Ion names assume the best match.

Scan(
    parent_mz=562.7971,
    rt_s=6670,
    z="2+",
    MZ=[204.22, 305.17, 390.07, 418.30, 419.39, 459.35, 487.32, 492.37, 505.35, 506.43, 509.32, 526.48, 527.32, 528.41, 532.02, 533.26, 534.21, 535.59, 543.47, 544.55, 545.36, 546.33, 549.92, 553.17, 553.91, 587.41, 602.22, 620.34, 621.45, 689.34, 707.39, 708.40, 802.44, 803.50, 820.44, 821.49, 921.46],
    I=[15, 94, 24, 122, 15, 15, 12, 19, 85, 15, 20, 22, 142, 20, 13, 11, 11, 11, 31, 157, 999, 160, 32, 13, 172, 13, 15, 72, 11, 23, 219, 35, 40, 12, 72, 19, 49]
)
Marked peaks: 921.46: b8 | 305.17: y3 or b2 | 418.30: y4 or b3 | 505.35: y5 or b4 | 707.39: y7 or b6 | 553.91: p-H2O++
Top hit: (+27.99)-IYLSDSLTGK (confidence 85%)
PTMs: formylation on the N-terminus
Elemental formula: C50H81N11O18
Precursor error: +3.1 ppm
Share of listed intensity explained: 26%
Cleavages seen: 1 of 9
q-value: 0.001
Order taken from the database: I1-T8, G9-K10

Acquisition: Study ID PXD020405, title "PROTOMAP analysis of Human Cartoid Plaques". The specimen is from Homo sapiens. The protease here was trypsin. Precursors were fragmented using CID. The fragment scans are low resolution (about ±0.5 m/z).